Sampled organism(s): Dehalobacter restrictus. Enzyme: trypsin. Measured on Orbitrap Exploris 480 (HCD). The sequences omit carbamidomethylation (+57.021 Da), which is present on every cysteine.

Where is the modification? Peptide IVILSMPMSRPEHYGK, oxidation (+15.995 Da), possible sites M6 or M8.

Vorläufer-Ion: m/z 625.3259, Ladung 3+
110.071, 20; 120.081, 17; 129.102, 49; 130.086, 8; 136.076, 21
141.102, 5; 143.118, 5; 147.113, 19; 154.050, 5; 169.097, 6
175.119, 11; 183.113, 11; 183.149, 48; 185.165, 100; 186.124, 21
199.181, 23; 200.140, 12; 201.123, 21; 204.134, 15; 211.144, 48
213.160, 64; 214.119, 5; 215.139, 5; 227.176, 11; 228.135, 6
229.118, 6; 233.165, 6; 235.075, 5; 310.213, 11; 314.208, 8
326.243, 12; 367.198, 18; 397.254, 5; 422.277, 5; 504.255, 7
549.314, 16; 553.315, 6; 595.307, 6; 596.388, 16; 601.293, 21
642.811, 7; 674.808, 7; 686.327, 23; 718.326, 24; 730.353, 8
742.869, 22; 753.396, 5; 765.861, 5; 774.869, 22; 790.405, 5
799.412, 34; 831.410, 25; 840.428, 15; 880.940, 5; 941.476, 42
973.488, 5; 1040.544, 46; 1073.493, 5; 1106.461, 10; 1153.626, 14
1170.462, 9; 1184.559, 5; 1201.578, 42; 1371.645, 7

When tested against y10^2 at 601.293 and y10 at 1201.578, the placement at M6 holds and the placement at M8 does not. The site is M6, and the peptide is written IVILSM[Oxidation]PMSRPEHYGK.

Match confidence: near certain, 99%
Peaks accounted for:
a2 185.165
b2 213.160
y1-18 129.102
y10 1201.578
y14-64^2 799.412
y14^2 831.410
y12^2 718.326
internal IL-28 199.181
y12-64^2 686.327
y13-64^2 742.869
y13^2 774.869
y10^2 601.293
imm Y 136.076
internal LS 201.123
y2-18 186.124
imm H 110.071
y1 147.113
y3 367.198
y2 204.134
b3 326.243
internal LS-18 183.113
internal IL 227.176
y1-17 130.086
y6 730.353
internal ILS 314.208
y11^2 674.808
y11-64^2 642.811
y12-64 1371.645
y4 504.255
y8 973.488
y13-18^2 765.861
y10-17 1184.559
internal SM[Oxidation] 235.075
y15^2 880.940